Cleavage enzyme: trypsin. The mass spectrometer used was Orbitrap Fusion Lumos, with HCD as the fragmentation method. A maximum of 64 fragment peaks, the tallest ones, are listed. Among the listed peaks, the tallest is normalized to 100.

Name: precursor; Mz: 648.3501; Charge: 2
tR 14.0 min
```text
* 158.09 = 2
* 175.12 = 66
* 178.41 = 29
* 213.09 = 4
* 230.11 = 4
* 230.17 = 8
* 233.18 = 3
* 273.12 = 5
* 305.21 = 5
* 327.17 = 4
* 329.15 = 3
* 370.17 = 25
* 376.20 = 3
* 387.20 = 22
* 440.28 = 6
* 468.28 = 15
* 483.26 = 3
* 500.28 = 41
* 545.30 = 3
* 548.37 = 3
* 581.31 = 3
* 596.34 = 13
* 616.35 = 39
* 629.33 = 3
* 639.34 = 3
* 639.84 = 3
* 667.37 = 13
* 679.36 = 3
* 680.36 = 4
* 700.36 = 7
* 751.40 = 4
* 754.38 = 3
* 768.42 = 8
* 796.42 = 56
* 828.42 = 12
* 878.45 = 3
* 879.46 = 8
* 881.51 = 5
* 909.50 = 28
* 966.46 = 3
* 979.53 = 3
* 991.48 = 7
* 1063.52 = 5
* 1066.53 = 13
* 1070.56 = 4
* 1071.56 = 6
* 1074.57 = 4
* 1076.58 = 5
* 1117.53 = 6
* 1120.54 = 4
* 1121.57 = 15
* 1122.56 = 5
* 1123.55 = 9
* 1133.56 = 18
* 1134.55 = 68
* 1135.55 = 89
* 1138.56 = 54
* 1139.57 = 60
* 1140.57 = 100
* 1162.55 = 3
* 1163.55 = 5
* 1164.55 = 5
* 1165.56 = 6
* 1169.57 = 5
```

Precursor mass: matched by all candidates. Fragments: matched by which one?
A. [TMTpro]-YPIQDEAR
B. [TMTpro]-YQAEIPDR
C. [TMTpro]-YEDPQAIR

B - [TMTpro]-YQAEIPDR. Count the b and y ions that match: 4 for A, 12 for B and 4 for C.

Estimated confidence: 0.99
Peak labels:
  158.09 y1-NH3
  175.12 y1
  273.12 y2-NH3
  305.21 tag ion
  329.15 internal QAE
  370.17 y3-NH3
  387.20 y3
  440.28 a1
  468.28 b1
  483.26 y4-NH3
  500.28 y4
  596.34 b2
  629.33 y5
  639.34 prec-H2O++
  639.84 prec-NH3++
  667.37 b3
  700.36 y6
  768.42 a4
  796.42 b4
  828.42 y7
  881.51 a5
  909.50 b5
  1121.57 b7